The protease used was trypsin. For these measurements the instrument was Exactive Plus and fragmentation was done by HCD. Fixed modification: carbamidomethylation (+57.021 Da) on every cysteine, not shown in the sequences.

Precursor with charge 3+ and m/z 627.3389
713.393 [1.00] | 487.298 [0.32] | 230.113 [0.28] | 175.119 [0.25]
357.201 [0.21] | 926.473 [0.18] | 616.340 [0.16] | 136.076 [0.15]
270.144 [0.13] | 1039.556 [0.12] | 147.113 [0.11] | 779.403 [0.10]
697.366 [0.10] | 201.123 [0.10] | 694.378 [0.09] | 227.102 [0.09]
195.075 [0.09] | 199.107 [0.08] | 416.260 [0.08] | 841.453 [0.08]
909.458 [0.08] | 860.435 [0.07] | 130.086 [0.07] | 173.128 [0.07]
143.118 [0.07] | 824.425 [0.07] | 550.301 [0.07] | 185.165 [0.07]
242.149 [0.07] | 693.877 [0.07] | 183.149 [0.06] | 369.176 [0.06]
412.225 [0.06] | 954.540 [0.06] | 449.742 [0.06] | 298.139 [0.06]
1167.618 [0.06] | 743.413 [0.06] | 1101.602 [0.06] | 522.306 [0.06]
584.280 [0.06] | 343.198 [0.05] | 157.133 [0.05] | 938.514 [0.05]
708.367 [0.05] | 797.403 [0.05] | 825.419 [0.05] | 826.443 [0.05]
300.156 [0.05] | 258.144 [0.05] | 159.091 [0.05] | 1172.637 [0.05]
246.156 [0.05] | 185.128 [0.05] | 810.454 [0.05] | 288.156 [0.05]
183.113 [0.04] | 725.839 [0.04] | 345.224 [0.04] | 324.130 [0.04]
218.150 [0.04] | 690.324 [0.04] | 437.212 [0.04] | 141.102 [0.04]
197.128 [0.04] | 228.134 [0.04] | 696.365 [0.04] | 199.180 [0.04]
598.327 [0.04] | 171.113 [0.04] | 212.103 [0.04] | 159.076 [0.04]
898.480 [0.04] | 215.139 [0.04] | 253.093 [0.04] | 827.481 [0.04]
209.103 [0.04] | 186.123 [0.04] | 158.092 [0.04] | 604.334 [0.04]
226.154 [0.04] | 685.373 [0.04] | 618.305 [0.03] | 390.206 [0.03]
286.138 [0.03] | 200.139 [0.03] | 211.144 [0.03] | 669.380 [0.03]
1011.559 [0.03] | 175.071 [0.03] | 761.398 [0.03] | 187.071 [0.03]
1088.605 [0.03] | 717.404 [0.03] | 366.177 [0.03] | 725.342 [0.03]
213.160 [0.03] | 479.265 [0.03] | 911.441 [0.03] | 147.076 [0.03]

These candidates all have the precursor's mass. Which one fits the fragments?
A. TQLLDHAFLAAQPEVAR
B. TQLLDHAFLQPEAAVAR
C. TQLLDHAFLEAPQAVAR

Candidate B, TQLLDHAFLQPEAAVAR. Matched b and y ions by option: 14 for A, 21 for B and 15 for C.

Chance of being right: 0.99
What each peak is: 713.393: y7, 487.298: y5, 230.113: b2, 175.119: y1, 357.201: y7^2+, 926.473: b8, 616.340: y6, 1039.556: b9, 779.403: b7, 697.366: b12^2+, 227.102: int PE, 199.107: int PE-CO, 416.260: y4, 841.453: y8, 143.118: int AV-CO, 824.425: y8-NH3, 242.149: int QL, 369.176: int PEAA, 412.225: y8-H2O^2+, 954.540: y9, 298.139: int PEA, 1167.618: b10, 1101.602: y10, 343.198: b3, 708.367: b6, 1172.637: y11, 246.156: y2, 345.224: y3, 324.130: int DHA, 437.212: int LDHA, 696.365: y7-NH3, 598.327: y6-H2O, 171.113: int AV, 212.103: b2-H2O, 898.480: a8, 253.093: int DH, 209.103: int HA, 158.092: y1-NH3, 390.206: b7^2+, 1011.559: a9, 761.398: b7-H2O, 366.177: int LDH